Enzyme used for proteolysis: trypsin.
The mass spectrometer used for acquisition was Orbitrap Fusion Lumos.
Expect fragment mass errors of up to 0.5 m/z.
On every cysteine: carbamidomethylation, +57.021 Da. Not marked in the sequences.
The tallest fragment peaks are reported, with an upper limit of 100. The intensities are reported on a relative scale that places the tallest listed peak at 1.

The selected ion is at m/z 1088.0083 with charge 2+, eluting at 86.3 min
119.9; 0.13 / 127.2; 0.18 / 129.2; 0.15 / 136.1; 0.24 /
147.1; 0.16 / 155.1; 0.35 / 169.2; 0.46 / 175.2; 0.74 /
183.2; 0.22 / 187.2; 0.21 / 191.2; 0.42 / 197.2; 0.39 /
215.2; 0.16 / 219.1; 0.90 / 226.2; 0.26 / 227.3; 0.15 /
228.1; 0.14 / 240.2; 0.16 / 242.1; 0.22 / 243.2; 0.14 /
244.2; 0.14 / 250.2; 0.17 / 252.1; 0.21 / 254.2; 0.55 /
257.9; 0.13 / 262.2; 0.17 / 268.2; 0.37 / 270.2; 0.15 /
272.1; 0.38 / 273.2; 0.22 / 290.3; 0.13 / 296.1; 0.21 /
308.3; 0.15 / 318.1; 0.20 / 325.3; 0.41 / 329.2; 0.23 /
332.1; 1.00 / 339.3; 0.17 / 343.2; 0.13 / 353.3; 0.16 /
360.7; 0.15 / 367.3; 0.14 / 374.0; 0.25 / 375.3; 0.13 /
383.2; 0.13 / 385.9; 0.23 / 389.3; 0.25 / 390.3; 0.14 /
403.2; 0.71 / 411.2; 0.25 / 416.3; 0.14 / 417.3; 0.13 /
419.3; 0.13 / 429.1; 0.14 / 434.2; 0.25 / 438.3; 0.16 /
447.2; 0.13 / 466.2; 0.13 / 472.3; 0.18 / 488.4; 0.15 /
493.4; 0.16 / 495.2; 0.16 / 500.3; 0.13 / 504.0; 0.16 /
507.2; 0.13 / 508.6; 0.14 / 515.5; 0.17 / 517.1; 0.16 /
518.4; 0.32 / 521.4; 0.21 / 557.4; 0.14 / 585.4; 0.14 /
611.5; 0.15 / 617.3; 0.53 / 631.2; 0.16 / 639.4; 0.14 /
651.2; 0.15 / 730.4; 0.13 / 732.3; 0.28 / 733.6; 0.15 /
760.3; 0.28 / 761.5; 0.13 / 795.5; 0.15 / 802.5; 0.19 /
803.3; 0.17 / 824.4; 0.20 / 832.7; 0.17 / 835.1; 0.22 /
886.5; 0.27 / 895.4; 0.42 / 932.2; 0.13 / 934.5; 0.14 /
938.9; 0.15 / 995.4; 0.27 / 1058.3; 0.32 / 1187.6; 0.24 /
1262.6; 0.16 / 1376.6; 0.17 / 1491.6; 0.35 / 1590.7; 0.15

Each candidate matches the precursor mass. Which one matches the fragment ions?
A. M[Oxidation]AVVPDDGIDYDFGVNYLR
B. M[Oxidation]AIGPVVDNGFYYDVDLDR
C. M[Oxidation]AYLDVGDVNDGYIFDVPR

Candidate B: M[Oxidation]AIGPVVDNGFYYDVDLDR.

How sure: 99%
Annotated peaks:
mz,ion
175.2,y1 +R
290.3,y2 +D
403.2,y3 +L
518.4,y4 +D
617.3,y5 +V
732.3,y6 +D
895.4,y7 +Y
1058.3,y8 +Y
1262.6,y10 +GF
1376.6,y11 +N
1491.6,y12 +D
1590.7,y13 +V
219.1,b2 +M[Oxidation]A
332.1,b3 +I
389.3,b4 +G
585.4,b6 +PV
500.3,y4-H2O
191.2,a2
557.4,a6
136.1,immonium Y